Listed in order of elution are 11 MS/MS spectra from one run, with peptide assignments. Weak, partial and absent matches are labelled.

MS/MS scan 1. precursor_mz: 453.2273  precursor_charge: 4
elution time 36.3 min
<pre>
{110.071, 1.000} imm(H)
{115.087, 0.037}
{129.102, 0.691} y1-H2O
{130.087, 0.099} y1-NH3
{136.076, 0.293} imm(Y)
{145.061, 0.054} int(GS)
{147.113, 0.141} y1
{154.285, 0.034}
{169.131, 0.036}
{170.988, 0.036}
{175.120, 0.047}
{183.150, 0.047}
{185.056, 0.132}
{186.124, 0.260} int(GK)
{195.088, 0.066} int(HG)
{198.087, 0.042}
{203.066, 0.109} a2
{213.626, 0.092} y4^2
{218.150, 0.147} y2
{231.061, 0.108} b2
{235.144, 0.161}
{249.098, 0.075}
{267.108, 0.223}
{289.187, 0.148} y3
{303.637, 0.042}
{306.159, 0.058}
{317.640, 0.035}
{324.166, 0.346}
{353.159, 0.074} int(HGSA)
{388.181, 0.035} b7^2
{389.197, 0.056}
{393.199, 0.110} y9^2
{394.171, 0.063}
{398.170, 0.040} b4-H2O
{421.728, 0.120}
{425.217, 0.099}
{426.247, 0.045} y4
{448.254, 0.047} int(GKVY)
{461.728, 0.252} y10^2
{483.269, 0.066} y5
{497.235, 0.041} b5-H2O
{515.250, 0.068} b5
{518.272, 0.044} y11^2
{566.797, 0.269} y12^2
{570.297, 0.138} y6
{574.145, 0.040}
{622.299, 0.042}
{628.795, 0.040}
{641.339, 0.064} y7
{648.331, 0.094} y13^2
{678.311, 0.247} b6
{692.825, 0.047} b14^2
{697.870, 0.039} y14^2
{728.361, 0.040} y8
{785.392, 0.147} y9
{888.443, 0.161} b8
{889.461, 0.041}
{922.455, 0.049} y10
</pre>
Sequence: DDGKVYPLHGSASGHAAK
Confidence: 99%
Modifications: none | Precursor error: -0.3 ppm | Intensity explained: 74% | Measured neutral mass: 1808.880 Da

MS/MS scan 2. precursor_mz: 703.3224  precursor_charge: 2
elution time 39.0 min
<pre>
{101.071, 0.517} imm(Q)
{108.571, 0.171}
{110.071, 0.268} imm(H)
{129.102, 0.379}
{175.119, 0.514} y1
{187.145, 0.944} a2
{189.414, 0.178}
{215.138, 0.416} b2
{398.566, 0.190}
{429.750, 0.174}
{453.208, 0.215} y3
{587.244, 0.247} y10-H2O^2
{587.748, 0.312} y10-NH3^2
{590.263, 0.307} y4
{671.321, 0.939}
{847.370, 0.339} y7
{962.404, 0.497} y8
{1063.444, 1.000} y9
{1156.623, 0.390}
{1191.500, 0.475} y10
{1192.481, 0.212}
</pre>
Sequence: TLQTDEGAHYDR
Confidence: 99%
Modifications: none | Precursor error: +2.3 ppm | Intensity explained: 70% | Measured neutral mass: 1404.630 Da

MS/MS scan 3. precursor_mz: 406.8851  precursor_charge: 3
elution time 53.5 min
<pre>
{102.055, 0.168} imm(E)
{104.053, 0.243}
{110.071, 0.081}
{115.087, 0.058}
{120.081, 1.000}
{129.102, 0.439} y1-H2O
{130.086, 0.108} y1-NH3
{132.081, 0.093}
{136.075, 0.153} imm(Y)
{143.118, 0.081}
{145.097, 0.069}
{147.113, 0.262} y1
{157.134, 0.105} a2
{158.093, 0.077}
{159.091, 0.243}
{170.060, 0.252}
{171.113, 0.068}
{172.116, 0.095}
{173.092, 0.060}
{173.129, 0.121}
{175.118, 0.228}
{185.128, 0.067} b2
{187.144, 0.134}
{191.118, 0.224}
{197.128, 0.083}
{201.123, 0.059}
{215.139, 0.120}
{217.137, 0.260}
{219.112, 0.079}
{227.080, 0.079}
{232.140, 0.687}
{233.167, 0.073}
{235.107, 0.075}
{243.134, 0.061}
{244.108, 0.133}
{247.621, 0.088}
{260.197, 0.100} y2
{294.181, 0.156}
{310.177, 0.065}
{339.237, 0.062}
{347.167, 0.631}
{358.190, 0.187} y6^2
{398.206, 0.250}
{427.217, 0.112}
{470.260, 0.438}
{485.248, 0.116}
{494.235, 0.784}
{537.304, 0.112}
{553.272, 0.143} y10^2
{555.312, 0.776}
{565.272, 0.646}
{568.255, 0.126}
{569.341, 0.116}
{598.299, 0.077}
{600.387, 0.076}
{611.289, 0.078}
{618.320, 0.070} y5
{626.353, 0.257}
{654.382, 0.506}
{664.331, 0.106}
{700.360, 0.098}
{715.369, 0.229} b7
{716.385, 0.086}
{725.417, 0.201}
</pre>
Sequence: LAGYVPNEDIK
Confidence: 90%
Modifications: none | Precursor error: +3.5 ppm | Intensity explained: 16% | From protein: Nucleoside-diphosphate sugar epimerase/dehydratase (PO127_25525, A0AAP3SIF7) | Location: 540-550 | Measured neutral mass: 1217.633 Da

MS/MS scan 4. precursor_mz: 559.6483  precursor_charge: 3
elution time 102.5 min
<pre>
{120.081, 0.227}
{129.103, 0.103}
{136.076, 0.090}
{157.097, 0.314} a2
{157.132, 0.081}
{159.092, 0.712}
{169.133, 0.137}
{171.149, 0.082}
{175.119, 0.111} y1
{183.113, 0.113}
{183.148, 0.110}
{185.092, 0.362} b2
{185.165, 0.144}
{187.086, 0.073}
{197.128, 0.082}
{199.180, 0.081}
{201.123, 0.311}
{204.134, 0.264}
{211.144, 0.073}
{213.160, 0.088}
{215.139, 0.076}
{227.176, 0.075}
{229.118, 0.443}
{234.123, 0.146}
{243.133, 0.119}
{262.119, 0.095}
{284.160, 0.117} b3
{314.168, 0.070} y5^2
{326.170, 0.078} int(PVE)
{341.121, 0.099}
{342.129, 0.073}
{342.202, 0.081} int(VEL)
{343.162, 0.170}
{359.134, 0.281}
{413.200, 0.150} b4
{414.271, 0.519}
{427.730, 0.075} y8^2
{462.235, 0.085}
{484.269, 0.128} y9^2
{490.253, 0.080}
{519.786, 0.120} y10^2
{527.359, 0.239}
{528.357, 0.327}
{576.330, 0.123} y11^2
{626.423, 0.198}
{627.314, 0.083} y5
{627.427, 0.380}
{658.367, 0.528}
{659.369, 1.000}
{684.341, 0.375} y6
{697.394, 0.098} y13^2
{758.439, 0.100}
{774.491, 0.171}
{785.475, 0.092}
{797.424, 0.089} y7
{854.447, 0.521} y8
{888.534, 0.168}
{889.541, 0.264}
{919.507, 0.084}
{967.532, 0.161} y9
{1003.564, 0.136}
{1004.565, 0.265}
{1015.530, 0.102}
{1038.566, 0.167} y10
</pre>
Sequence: SPVELLAIGIGHDVTR
Confidence: 99%
Modifications: none | Precursor error: -1.6 ppm | Intensity explained: 26% | Measured neutral mass: 1675.923 Da

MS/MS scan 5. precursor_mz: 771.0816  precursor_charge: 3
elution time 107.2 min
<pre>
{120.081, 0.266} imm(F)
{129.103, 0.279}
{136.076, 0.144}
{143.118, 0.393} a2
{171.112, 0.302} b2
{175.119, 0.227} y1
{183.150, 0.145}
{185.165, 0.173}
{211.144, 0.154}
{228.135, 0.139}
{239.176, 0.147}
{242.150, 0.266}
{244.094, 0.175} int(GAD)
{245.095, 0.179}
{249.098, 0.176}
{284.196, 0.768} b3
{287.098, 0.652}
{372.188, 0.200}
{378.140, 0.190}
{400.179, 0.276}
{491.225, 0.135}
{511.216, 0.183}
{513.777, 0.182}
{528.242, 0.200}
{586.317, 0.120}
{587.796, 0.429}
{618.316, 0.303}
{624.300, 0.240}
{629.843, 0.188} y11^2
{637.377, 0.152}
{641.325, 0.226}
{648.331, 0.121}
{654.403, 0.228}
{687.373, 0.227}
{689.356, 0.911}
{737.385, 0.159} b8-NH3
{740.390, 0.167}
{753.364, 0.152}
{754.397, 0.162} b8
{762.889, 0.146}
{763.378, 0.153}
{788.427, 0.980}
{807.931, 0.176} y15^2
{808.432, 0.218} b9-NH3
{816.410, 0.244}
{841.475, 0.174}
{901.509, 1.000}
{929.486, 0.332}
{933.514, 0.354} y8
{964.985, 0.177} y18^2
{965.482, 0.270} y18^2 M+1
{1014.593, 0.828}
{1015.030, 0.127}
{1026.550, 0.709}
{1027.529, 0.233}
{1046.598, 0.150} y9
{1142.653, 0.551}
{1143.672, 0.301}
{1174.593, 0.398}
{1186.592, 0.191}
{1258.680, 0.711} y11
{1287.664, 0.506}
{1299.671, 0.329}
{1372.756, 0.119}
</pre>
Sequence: GIIVANEGADLPDLPEKFSAVR
Confidence: 90%
Modifications: none | Precursor error: +0.4 ppm | Intensity explained: 25% | Measured neutral mass: 2310.223 Da

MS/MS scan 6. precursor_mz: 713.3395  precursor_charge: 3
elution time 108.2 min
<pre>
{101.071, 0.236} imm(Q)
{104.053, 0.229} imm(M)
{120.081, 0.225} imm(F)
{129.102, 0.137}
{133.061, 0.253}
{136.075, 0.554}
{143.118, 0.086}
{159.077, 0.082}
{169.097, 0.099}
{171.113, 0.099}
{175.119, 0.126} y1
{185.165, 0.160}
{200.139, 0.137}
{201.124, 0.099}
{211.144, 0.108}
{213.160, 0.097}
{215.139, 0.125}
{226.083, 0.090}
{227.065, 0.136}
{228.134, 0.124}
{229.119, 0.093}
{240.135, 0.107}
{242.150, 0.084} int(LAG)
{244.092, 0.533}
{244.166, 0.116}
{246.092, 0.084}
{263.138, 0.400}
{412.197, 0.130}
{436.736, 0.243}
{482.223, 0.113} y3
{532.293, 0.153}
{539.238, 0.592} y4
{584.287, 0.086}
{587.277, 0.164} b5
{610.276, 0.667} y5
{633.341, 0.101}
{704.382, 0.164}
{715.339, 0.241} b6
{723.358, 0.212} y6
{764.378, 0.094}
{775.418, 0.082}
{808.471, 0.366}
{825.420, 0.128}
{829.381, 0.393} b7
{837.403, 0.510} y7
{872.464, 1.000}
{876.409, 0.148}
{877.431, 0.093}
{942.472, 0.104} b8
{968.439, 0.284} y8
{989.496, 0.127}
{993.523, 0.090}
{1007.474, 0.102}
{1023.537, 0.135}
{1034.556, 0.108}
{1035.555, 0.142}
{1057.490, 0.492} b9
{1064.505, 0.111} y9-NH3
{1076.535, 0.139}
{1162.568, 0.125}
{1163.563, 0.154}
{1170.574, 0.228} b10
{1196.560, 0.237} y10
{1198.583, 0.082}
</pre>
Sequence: ERSDVQNIDLMNLAGFC(+57.02)R
Confidence: 99%
Modifications: carbamidomethylation on C17 | Precursor error: -3.6 ppm | Intensity explained: 40% | Measured neutral mass: 2136.997 Da

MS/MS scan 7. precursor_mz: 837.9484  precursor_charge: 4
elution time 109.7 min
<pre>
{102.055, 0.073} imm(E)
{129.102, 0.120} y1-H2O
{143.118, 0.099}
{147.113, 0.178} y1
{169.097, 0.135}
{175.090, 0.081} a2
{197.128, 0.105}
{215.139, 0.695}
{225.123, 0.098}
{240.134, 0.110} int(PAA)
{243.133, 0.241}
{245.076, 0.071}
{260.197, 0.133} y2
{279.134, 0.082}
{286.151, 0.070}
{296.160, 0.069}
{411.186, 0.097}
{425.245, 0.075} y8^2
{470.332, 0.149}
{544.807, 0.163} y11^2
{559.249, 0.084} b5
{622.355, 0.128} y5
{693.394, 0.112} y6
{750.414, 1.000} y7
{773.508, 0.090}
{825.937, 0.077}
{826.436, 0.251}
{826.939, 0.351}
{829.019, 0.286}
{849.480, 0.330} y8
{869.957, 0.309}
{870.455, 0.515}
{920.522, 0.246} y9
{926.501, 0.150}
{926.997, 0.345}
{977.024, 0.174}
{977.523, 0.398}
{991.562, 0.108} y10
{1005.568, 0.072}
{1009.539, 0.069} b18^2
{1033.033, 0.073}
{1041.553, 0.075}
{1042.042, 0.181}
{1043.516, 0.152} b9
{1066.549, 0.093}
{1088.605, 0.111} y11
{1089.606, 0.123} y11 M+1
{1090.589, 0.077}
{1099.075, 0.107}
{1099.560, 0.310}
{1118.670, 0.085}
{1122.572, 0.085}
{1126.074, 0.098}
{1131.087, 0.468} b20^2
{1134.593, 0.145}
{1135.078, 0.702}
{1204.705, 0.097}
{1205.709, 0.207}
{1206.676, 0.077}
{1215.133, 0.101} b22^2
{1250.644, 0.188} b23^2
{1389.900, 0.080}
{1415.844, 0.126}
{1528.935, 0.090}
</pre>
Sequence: AMENLLQKDPSINVIHTINEPAAVGAYQALK
Confidence: 90%
Modifications: none | Precursor error: +2.9 ppm | Intensity explained: 35% | Measured neutral mass: 3347.764 Da

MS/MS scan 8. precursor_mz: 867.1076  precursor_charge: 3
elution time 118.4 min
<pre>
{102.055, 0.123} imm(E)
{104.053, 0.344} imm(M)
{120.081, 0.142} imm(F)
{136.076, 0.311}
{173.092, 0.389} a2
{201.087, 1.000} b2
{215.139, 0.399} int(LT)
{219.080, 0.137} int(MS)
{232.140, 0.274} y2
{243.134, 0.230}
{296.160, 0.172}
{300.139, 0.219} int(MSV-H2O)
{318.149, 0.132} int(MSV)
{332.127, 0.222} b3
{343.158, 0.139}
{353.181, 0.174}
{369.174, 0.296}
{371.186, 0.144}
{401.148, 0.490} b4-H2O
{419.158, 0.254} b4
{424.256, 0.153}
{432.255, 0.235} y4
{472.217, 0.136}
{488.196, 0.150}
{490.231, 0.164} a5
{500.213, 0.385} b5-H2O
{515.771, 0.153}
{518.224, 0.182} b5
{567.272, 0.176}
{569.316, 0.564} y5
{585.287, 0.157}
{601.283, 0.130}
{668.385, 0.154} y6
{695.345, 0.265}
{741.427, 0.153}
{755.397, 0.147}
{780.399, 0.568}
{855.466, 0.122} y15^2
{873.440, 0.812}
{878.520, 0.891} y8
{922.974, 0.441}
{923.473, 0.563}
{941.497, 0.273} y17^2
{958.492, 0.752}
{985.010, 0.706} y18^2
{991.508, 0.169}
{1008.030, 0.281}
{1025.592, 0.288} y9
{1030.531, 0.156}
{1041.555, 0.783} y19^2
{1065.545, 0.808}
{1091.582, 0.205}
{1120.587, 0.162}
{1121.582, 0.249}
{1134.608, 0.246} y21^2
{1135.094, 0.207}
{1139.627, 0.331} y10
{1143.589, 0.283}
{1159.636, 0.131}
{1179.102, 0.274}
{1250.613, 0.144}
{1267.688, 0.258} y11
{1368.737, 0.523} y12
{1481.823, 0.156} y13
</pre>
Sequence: AEMSVISGDDLLTQNFPLVHTVGR
Confidence: 99%
Modifications: none | Precursor error: -3.9 ppm | Intensity explained: 53% | Measured neutral mass: 2598.301 Da

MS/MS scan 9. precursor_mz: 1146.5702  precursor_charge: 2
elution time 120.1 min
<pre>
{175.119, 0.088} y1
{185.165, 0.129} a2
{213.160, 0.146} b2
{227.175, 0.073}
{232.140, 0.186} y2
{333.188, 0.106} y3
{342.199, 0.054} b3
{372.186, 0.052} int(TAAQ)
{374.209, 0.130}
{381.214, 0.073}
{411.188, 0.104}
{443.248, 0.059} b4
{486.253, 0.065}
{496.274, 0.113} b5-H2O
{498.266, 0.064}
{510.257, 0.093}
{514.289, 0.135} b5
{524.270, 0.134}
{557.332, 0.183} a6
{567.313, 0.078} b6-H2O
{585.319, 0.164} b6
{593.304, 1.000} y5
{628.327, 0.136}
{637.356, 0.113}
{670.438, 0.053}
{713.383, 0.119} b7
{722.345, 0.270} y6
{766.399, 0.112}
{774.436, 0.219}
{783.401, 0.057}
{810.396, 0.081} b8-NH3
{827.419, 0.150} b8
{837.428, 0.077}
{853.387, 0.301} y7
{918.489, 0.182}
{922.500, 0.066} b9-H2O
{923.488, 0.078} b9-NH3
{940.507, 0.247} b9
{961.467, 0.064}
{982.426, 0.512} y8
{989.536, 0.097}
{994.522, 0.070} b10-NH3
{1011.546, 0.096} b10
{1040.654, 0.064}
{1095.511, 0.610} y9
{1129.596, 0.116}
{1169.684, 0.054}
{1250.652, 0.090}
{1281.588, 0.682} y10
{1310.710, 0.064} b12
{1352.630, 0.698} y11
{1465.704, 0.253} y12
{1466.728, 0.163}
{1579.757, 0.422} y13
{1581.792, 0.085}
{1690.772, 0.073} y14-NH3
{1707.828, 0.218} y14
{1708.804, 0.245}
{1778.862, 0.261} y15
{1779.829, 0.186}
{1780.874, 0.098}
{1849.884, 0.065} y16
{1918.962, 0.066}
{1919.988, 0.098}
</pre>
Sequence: VLETAAQNLAWLEMEPYTGR
Confidence: 65%
Competing matches: VIETAAQNLAWLEMEPYTGR 30%
Leucine and isoleucine cannot be told apart here.
Measured neutral mass: 2291.126 Da

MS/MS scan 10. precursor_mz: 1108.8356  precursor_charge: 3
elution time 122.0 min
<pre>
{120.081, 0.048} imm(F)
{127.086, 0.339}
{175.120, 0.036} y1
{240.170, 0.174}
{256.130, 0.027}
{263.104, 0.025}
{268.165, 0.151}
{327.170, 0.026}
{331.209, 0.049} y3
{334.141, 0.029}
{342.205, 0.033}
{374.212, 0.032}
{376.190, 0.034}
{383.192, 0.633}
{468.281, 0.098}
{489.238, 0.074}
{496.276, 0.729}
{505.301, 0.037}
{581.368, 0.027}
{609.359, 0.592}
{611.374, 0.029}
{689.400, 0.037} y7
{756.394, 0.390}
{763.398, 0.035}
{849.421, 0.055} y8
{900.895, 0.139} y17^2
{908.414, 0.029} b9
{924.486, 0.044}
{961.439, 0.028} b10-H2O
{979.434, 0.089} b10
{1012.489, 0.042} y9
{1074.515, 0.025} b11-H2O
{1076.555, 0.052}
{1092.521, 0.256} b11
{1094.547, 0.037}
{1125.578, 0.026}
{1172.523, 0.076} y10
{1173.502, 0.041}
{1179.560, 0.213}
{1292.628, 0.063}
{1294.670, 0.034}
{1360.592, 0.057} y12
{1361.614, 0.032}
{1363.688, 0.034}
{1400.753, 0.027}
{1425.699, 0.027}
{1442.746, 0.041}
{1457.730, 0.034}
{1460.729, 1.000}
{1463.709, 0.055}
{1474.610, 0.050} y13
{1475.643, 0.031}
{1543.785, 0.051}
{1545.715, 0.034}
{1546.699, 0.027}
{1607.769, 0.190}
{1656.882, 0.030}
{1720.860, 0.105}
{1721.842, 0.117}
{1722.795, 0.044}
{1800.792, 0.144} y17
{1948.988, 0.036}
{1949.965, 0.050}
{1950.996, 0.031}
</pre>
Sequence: IASTADDYAALFDAVPSAANGMC(+57.02)YC(+57.02)TGSLGVR
Confidence: 90%
Modifications: carbamidomethylation on C23 and carbamidomethylation on C25 | Precursor error: -1.4 ppm | Intensity explained: 16% | Measured neutral mass: 3323.485 Da

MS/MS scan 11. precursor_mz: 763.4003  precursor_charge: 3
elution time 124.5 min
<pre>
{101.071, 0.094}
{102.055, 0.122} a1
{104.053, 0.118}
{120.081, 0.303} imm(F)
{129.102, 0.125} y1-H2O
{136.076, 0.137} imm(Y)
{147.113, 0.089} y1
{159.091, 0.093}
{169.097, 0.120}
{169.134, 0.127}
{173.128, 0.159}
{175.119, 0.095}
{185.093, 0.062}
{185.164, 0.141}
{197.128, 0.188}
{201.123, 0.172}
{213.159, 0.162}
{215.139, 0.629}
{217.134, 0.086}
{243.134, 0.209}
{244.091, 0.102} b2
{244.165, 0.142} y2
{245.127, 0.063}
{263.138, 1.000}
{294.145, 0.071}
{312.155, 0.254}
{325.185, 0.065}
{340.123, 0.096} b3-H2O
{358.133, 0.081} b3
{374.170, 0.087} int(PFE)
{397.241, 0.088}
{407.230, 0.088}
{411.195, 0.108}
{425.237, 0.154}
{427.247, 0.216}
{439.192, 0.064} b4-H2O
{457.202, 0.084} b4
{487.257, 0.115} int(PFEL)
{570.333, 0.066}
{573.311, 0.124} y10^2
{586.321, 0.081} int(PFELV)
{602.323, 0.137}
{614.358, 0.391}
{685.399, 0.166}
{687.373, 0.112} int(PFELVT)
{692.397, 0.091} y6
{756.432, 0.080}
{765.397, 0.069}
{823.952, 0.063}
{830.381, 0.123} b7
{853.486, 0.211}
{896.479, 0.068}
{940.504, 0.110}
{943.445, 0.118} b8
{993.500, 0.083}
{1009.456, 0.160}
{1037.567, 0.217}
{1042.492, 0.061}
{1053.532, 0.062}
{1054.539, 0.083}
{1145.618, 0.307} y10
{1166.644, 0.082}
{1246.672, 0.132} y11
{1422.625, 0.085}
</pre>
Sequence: ENNVPFELVTPENIATYLPK
Confidence: 98%
Modifications: none | Precursor error: +2.4 ppm | Intensity explained: 28% | Measured neutral mass: 2287.179 Da

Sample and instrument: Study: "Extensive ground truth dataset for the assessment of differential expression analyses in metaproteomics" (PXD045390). Digestion was done with trypsin. Spectra were acquired by HCD fragmentation; the instrument was Orbitrap Exploris 480.